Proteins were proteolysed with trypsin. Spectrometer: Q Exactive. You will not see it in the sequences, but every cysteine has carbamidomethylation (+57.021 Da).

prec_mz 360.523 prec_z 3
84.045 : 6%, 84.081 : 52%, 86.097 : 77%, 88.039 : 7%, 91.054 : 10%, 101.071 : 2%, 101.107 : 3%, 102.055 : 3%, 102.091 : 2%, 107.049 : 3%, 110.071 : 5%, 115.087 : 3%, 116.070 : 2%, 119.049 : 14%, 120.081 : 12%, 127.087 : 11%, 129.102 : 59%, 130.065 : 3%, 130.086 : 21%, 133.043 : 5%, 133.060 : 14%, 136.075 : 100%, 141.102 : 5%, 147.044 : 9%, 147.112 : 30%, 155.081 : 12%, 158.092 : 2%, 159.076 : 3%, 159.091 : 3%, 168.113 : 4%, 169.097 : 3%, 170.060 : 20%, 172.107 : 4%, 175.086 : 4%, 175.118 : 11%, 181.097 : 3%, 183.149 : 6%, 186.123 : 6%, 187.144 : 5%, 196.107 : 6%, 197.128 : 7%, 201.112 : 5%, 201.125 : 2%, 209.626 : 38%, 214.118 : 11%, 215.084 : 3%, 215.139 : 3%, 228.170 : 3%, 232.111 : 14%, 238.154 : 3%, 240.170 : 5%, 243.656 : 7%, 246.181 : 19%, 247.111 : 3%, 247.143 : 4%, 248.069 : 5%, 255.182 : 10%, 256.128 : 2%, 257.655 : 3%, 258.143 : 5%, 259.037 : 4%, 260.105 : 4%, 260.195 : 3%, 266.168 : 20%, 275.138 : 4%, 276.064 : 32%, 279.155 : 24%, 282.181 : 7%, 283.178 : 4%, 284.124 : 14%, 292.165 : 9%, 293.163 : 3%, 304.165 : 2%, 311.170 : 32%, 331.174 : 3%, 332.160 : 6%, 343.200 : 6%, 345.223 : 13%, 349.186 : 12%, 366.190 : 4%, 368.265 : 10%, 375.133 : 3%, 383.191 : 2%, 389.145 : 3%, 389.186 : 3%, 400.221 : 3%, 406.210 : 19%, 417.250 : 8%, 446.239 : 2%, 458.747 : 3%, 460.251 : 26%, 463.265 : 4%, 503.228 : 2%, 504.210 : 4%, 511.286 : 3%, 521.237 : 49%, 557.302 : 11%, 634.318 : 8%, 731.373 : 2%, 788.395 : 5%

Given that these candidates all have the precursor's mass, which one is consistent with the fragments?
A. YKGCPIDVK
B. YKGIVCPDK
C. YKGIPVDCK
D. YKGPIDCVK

D; YKGPIDCVK. Matching the b and y ions to the spectrum gives 8 for A, 7 for B, 8 for C and 12 for D.

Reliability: 0.99
Assignments: 84.08 imm. K-NH3 | 86.10 imm. L/I | 88.04 imm. D | 101.11 imm. K | 129.10 y1-H2O | 130.09 y1-NH3 | 133.04 imm. C(cam) | 136.08 imm. Y | 147.11 y1 | 228.17 y2-H2O | 246.18 y2 | 275.14 b2-NH3 | 283.18 KGP internal | 292.17 b2 | 331.17 b3-H2O | 332.16 b3-NH3 | 349.19 b3 | 366.19 y6²⁺ | 375.13 DCV internal | 383.19 GPID internal | 389.15 IDC internal | 389.19 y3-NH3 | 406.21 y3 | 446.24 b4 | 458.75 y8²⁺ | 503.23 y4-H2O | 504.21 y4-NH3 | 521.24 y4 | 634.32 y5 | 731.37 y6 | 788.40 y7